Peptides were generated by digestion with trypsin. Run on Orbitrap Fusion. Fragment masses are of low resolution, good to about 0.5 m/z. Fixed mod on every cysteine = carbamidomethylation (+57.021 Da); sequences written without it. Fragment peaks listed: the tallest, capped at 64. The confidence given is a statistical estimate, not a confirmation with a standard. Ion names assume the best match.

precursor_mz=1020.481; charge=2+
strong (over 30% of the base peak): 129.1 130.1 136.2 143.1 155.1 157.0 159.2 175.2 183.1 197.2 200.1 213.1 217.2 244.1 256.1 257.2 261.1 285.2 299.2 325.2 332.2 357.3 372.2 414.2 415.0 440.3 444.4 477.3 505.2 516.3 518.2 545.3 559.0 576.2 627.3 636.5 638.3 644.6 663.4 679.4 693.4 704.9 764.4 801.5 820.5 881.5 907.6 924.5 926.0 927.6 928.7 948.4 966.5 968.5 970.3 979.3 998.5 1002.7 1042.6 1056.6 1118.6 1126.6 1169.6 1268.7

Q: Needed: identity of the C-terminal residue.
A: It is lysine (K).

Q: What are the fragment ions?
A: 129.1 [y(1)-H2O+]; 136.2 [Y immonium]; 143.1 [b(2)+]; 159.2 [W immonium]; 200.1 [b(3)+]; 261.1 [y(2)+]; 414.2 [b(5)+]; 477.3 [y(4)+]; 663.4 [y(5)+]; 764.4 [y(6)+]; 927.6 [y(7)+]; 1056.6 [y(8)+]; 1169.6 [y(9)+]; 1268.7 [y(10)+]

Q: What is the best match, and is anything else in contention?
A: AAGLTDDQVIEYTWSENK
Conf.: 99%

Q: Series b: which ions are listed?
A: b2, b3 and b5.